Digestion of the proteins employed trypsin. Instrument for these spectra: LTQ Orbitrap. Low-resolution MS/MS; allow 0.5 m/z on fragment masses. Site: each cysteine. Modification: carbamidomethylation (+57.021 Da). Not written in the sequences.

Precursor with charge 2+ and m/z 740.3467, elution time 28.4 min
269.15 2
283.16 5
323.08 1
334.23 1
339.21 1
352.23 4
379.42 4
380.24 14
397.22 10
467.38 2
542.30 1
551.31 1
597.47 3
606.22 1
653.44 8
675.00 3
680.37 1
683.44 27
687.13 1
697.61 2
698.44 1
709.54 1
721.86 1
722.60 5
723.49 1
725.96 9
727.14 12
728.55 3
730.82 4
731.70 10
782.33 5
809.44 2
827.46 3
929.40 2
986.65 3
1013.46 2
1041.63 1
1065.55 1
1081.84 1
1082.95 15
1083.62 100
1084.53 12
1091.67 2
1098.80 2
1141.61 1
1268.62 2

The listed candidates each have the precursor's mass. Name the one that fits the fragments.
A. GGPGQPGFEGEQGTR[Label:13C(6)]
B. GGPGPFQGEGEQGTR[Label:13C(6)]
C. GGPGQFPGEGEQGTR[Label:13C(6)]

Selected: A, GGPGQPGFEGEQGTR[Label:13C(6)]. b and y ions matched: 18 for A, 12 for B and 15 for C.

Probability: 99%
Interpreted peaks: 379.42 b(5)-H2O, 380.24 b(5)-NH3, 397.22 b(5), 467.38 y(4), 597.47 y(11)-H2O^2, 653.44 y(6), 683.44 y(13)^2, 731.70 prec-H2O^2, 782.33 y(7), 827.46 b(9), 986.65 y(9), 1013.46 b(11), 1083.62 y(10), 1084.53 y(10) iso1, 1268.62 y(12)